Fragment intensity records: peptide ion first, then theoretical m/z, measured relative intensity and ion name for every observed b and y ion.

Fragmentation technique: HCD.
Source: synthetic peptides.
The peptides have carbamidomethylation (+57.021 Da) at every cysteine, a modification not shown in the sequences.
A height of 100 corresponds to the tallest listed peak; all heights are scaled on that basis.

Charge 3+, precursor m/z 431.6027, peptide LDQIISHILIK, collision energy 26
147.113/35 "y1+"
229.118/44 "b2+"
260.197/19 "y2+"
312.216/8 "y5++"
355.732/20 "y6++"
357.177/47 "b3+"
373.281/16 "y3+"
404.222/1 "b7++"
412.274/34 "y7++"
468.816/28 "y8++"
470.261/7 "b4+"
486.365/15 "y4+"
532.845/17 "y9++"
573.848/2 "b10++"
583.345/1 "b5+"
590.358/100 "y10++"
623.424/18 "y5+"
710.456/87 "y6+"
807.436/10 "b7+"
823.540/96 "y7+"
920.520/16 "b8+"
936.624/40 "y8+"
1033.604/11 "b9+"

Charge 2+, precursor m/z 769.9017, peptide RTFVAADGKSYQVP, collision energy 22
215.139/1 "y2+"
405.224/1 "b3+"
504.293/4 "b4+"
575.330/3 "b5+"
646.367/5 "b6+"
662.836/7 "b12++"
712.370/100 "b13++"
721.388/1 "y6+"
761.394/11 "b7+"
818.416/2 "b8+"
946.510/2 "b9+"

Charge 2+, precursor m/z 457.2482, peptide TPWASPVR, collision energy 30
175.119/10 "y1+"
199.108/18 "b2+"
358.198/4 "y6++"
371.240/14 "y3+"
385.187/7 "b3+"
406.724/73 "y7++"
456.224/4 "b4+"
458.272/42 "y4+"
529.309/100 "y5+"
715.389/97 "y6+"
812.441/9 "y7+"

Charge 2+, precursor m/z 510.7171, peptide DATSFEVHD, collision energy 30
187.071/74 "b2+"
271.104/95 "y2+"
288.119/24 "b3+"
323.645/7 "y5++"
367.161/8 "y6++"
370.172/34 "y3+"
417.685/17 "y7++"
444.198/17 "b8++"
499.215/34 "y4+"
646.283/89 "y5+"
733.315/100 "y6+"
834.363/69 "y7+"

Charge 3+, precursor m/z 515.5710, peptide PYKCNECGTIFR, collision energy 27
175.119/11 "y1+"
261.123/10 "b2+"
268.663/2 "y4++"
322.187/20 "y2+"
332.150/2 "b5++"
377.189/8 "y6++"
389.218/2 "b3+"
396.671/14 "b6++"
435.271/22 "y3+"
476.686/16 "b7++"
505.197/3 "b8++"
536.319/23 "y4+"
549.249/5 "b4+"
555.721/1 "b9++"
578.747/4 "y9++"
593.341/94 "y5+"
642.795/72 "y10++"
663.292/5 "b5+"
724.326/100 "y11++"
753.371/58 "y6+"
792.334/8 "b6+"
882.414/9 "y7+"
996.457/7 "y8+"
1110.434/1 "b9+"
1156.487/18 "y9+"

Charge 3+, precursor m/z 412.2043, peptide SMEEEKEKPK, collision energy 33
147.113/19 "y1+"
219.080/19 "b2+"
244.166/100 "y2+"
315.203/10 "y5++"
348.122/3 "b3+"
372.261/31 "y3+"
379.724/10 "y6++"
444.245/15 "y7++"
501.303/33 "y4+"
508.767/75 "y8++"
574.287/51 "y9++"
629.398/25 "y5+"
758.441/27 "y6+"
887.483/16 "y7+"
1016.526/7 "y8+"

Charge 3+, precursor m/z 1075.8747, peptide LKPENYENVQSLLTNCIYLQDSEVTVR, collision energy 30
175.119/14 "y1+"
242.186/15 "b2+"
274.187/6 "y2+"
375.235/28 "y3+"
467.235/2 "y8++"
474.303/17 "y4+"
603.346/8 "y5+"
608.304/1 "b10++"
651.820/8 "b11++"
690.378/36 "y6+"
708.362/2 "b12++"
741.867/2 "y12++"
745.388/2 "b6+"
805.405/51 "y7+"
815.428/6 "b14++"
872.449/4 "b15++"
874.430/6 "b7+"
933.464/72 "y8+"
952.465/12 "b16++"
988.473/7 "b8+"
1046.548/69 "y9+"
1087.542/14 "b9+"
1090.538/2 "b18++"
1209.611/100 "y10+"
1215.600/8 "b10+"
1302.632/7 "b11+"
1322.695/26 "y11+"
1415.717/9 "b12+"
1482.726/8 "y12+"
1528.801/5 "b13+"
1596.769/8 "y13+"
1697.816/4 "y14+"

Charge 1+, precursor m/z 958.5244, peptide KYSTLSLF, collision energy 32
166.086/7 "y1+"
279.170/17 "y2+"
292.166/47 "b2+"
366.202/11 "y3+"
379.198/59 "b3+"
479.286/4 "y4+"
480.245/33 "b4+"
593.329/95 "b5+"
667.366/4 "y6+"
680.361/83 "b6+"
793.445/100 "b7+"

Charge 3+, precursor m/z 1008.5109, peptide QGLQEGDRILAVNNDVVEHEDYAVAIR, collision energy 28
175.119/38 "y1+"
186.087/6 "b2+"
288.203/6 "y2+"
299.171/25 "b3+"
359.240/31 "y3+"
458.309/6 "y4+"
529.346/12 "y5+"
537.272/81 "y9++"
591.317/19 "b11++"
601.794/31 "y10++"
651.328/38 "y11++"
692.409/56 "y6+"
700.862/44 "y12++"
728.321/6 "b7+"
758.376/12 "y13++"
807.436/50 "y7+"
812.408/44 "b15++"
815.397/12 "y14++"
861.942/12 "b16++"
872.418/25 "y15++"
884.422/6 "b8+"
921.953/6 "y16++"
936.479/75 "y8+"
957.471/6 "y17++"
975.998/12 "b18++"
997.506/56 "b9+"
1044.527/12 "b19++"
1073.537/100 "y9+"
1109.048/6 "b20++"
1110.590/25 "b10+"
1148.606/19 "y20++"
1166.562/12 "b21++"
1181.627/31 "b11+"
1202.580/94 "y10+"
1234.630/12 "y22++"
1280.696/25 "b12+"
1283.612/12 "b23++"
1301.648/69 "y11+"
1368.665/6 "b25++"
1400.717/12 "y12+"
1515.744/6 "y13+"
1623.808/19 "b15+"
1821.945/6 "b17+"
1950.988/12 "b18+"

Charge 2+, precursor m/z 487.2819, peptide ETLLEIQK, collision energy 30
147.113/21 "y1+"
231.098/12 "b2+"
259.153/2 "y4++"
275.171/26 "y2+"
315.695/5 "y5++"
344.182/3 "b3+"
372.237/5 "y6++"
388.255/39 "y3+"
457.266/2 "b4+"
517.298/100 "y4+"
630.382/91 "y5+"
743.466/48 "y6+"
844.514/6 "y7+"

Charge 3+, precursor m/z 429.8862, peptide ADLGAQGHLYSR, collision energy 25
175.119/1 "y1+"
187.071/14 "b2+"
262.151/3 "y2+"
300.155/2 "b3+"
338.182/3 "y5++"
357.177/1 "b4+"
366.693/5 "y6++"
425.214/7 "y3+"
430.722/9 "y7++"
466.241/19 "y8++"
494.752/100 "y9++"
538.298/8 "y4+"
551.294/59 "y10++"
608.807/18 "y11++"
675.357/5 "y5+"
732.379/13 "y6+"
860.437/3 "y7+"
988.496/2 "y9+"

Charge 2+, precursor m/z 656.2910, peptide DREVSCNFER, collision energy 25
175.119/12 "y1+"
272.135/3 "b2+"
401.178/2 "b3+"
500.246/2 "b4+"
565.273/2 "y4+"
598.777/100 "y9++"
725.304/1 "y5+"
812.336/6 "y6+"
861.352/2 "b7+"
911.404/4 "y7+"
1008.420/2 "b8+"
1040.447/5 "y8+"
1137.463/8 "b9+"